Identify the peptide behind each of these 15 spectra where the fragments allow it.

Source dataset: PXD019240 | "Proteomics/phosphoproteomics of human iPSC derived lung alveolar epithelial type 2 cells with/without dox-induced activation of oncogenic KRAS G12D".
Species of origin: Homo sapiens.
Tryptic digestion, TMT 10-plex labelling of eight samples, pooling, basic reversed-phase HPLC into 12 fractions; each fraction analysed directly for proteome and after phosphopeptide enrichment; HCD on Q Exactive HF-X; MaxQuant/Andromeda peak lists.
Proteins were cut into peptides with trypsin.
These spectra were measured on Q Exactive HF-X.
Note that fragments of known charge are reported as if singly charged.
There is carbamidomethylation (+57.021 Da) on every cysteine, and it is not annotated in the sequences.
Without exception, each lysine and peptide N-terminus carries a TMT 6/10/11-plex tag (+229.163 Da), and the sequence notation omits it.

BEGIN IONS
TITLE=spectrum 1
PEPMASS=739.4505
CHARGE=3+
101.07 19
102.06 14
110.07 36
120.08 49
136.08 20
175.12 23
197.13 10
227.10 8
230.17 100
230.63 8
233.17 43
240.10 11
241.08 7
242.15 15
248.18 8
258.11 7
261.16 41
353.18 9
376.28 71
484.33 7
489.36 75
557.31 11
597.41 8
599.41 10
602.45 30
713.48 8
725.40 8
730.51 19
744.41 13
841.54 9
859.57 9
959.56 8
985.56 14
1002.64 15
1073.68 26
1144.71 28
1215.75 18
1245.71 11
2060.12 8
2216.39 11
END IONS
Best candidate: QILDGVNYLHTKK
Match probability: 0.45
Next best: MGNPQRALLYLVAALK (0.10)
Fragment ions for the leading candidate:
imm Q	101.07
imm H	110.07
imm Y	136.08
intact tag	230.17
y1	376.28
b9	1245.71

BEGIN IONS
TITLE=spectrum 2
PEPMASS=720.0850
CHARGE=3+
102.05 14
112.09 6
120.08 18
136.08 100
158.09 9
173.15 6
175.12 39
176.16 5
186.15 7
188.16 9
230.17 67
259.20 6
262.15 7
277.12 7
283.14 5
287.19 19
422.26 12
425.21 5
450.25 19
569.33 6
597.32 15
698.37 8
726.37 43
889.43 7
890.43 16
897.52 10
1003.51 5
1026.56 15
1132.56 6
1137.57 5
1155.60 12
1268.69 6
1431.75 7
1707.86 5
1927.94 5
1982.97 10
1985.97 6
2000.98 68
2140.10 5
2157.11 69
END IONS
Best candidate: none found

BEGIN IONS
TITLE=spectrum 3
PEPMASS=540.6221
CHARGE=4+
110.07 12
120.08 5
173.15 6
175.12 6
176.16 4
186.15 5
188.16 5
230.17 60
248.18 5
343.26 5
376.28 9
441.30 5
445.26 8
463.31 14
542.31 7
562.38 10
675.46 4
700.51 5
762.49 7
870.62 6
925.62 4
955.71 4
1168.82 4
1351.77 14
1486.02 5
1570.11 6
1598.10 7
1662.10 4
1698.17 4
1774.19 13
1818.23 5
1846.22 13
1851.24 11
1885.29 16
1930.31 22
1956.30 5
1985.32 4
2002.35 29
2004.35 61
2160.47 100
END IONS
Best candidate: IKLSLKSLVNK
Match probability: 0.45
Next best: -
Fragment ions:
intact tag	230.17
b1	343.26
y1	376.28
b2	700.51

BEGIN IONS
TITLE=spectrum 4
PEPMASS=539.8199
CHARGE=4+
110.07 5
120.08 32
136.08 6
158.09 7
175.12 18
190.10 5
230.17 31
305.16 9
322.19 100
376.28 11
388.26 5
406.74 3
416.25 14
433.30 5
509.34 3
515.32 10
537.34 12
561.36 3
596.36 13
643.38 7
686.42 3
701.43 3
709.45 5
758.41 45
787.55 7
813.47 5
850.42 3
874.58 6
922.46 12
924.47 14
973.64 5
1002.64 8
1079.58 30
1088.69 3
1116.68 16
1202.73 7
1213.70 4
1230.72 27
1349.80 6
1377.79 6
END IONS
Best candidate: no peptide assigned

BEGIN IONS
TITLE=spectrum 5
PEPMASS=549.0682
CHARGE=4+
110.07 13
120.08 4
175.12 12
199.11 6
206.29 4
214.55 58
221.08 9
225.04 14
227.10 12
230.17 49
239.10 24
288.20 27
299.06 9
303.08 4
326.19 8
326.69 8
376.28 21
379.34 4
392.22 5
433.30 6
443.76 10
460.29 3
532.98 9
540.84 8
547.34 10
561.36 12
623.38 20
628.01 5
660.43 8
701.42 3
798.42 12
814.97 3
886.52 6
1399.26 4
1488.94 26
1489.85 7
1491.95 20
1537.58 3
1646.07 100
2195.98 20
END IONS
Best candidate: no peptide assigned

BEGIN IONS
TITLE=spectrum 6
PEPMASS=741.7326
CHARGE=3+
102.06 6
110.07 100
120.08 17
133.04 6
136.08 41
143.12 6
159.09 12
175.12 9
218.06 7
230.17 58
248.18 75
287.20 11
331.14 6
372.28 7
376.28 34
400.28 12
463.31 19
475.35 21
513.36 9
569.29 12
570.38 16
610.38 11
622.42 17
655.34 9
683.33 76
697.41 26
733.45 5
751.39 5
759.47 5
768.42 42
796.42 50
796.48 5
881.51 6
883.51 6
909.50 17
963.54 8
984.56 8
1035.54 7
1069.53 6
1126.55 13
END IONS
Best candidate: unknown

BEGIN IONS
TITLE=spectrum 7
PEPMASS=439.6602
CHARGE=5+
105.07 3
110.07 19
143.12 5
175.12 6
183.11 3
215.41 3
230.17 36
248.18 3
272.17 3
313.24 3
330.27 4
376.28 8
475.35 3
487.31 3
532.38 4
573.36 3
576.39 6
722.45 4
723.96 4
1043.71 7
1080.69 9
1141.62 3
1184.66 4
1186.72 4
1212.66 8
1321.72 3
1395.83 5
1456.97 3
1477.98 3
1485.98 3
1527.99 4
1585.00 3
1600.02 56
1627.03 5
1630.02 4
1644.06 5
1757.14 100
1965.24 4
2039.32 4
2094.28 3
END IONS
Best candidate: unassigned

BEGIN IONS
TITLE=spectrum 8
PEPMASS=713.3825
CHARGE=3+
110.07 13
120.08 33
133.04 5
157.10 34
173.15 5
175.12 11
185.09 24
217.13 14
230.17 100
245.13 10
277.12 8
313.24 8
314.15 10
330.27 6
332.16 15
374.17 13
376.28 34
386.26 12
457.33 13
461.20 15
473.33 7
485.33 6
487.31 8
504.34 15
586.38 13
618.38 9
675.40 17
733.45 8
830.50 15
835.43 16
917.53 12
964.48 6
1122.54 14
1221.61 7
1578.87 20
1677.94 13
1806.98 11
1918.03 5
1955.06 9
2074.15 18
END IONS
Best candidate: unknown

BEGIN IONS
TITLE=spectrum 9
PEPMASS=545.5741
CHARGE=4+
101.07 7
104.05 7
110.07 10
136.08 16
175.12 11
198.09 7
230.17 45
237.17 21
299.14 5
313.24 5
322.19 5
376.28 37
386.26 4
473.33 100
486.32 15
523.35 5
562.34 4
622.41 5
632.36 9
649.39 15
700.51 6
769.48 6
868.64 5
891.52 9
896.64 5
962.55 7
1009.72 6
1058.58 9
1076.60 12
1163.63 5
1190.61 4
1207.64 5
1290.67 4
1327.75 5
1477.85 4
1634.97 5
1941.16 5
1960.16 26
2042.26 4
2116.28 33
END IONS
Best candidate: IKPVLMM[Oxidation]NKMDR
Match probability: 0.35
Next best: IKPVLM[Oxidation]MNKMDR (0.30); IKPVLMMNKM[Oxidation]DR (0.25)
Source protein: Elongation factor 2 (EEF2, P13639) | Organism: Homo sapiens
Fragment ions for the leading candidate:
imm M	104.05
y1	175.12
intact tag	230.17
b2	700.51
a4	868.64
b4	896.64
b5	1009.72
b11-CH4SO	1941.16

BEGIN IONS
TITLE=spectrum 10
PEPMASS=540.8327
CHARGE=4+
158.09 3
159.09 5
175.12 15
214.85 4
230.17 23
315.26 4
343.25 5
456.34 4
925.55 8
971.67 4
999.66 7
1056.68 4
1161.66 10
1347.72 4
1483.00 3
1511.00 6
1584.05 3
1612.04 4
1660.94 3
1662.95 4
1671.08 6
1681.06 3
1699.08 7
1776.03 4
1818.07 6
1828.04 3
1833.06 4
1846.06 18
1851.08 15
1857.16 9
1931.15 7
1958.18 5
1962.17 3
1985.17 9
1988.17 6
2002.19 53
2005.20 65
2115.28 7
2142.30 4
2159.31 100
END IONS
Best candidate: LLKGEGPKTSWTR
Match probability: 0.99
Next best: -
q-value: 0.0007 | Source protein: Cellular retinoic acid-binding protein 2 (CRABP2, P29373) | Organism: Homo sapiens
Fragment ions:
y1-NH3	158.09
imm W	159.09
y1	175.12
intact tag	230.17
a1	315.26
b1	343.25
b2	456.34
a5	971.67
b5	999.66
b6	1056.68
y8	1161.66
y10	1347.72
a8	1483.00
b8	1511.00
a9	1584.05
b9	1612.04
a10	1671.08
b10-H2O	1681.06
b10	1699.08
y12	1818.07

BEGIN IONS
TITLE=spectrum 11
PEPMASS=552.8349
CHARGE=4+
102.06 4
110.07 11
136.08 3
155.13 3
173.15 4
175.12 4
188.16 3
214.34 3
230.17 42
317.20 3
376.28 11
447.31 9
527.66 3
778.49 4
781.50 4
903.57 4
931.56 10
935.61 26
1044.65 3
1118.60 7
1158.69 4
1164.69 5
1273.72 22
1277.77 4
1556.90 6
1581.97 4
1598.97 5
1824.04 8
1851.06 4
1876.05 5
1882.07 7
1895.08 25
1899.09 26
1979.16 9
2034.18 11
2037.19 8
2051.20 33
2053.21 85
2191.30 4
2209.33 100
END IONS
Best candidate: SQKEINDMKAK
Match probability: 0.99
Next best: -
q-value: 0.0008 | Source protein: Cytoskeleton-associated protein 4 (CKAP4, Q07065) | Organism: Homo sapiens
Fragment ions:
imm E	102.06
intact tag	230.17
b1	317.20
y1	376.28
y2	447.31
a4	903.57
b4	931.56
y4	935.61
b5	1044.65
b6	1158.69
y6	1164.69
b7	1273.72
y7	1277.77

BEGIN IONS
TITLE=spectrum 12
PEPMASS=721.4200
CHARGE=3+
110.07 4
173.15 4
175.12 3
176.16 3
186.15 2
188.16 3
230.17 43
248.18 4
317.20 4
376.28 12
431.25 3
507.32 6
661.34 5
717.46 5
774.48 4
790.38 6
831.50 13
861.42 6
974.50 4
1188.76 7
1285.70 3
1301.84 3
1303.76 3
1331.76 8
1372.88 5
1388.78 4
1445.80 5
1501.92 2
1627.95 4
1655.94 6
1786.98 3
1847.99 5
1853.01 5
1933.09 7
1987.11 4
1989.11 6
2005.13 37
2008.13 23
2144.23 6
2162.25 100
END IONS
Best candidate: SNTEEALKGGPLMK
Match probability: 0.99
Next best: -
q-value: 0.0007 | Source protein: A-kinase anchor protein 13 (AKAP13, Q12802) | Organism: Homo sapiens
Fragment ions:
intact tag	230.17
b1	317.20
y1	376.28
b2	431.25
y2	507.32
b4	661.34
y4	717.46
y5	774.48
b5	790.38
y6	831.50
b6	861.42
b7	974.50
y7	1188.76
y8	1301.84
a8	1303.76
b8	1331.76
y9	1372.88
b9	1388.78
b10	1445.80
y10	1501.92
a12	1627.95
b12	1655.94
b13	1786.98
precursor	2162.25

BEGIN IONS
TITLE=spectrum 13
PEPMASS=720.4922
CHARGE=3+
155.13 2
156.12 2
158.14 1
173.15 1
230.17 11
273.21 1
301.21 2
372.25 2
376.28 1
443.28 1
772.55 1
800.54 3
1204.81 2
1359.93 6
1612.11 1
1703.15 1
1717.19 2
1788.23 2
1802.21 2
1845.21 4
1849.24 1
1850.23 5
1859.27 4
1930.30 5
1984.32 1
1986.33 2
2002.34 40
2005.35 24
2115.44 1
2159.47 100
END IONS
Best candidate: AAAKPKKATK
Match probability: 0.90
Next best: -
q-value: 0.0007 | Source protein: Histone H1.5 (H1-5, P16401) | Organism: Homo sapiens
Fragment ions:
intact tag	230.17
a1	273.21
b1	301.21
b2	372.25
y1	376.28
b3	443.28
a4	772.55
b4	800.54
y6	1359.93
b7	1612.11
y7	1717.19
y8	1788.23
y9	1859.27
precursor	2159.47

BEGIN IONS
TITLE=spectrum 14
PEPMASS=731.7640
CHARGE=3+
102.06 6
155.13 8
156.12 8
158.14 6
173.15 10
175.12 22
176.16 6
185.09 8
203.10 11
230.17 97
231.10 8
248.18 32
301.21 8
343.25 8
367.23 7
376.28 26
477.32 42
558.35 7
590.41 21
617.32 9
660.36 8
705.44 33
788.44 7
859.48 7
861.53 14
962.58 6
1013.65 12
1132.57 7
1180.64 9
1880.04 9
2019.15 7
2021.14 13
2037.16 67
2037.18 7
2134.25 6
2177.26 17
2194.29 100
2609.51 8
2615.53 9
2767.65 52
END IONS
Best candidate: LAQKNPMYQKER
Match probability: 0.90
Next best: -
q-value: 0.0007 | Source protein: Splicing factor, proline- and glutamine-rich (SFPQ, P23246) | Organism: Homo sapiens
Fragment ions:
imm E	102.06
y1	175.12
intact tag	230.17
b1	343.25
b5	1013.65
y7	1180.64

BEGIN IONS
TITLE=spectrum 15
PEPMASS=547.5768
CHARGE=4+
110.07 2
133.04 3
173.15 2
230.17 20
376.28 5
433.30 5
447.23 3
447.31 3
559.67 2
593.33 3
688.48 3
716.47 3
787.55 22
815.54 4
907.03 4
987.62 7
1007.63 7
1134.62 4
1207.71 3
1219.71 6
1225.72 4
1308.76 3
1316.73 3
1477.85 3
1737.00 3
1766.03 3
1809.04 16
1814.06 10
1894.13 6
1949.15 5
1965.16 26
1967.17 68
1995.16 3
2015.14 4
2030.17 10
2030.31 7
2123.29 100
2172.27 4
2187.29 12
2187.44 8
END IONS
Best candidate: EKVM[Oxidation]YEKEAK
Match probability: 0.90
Next best: -
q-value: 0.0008 | Source protein: Tubulin-specific chaperone A (TBCA, O75347) | Organism: Homo sapiens
Fragment ions:
intact tag	230.17
y1	376.28
y2	447.31
a2	688.48
b2	716.47
a3	787.55
b3	815.54
y6-H2O	1207.71
y6	1225.72
y7-CH4SO	1308.76
precursor	2187.29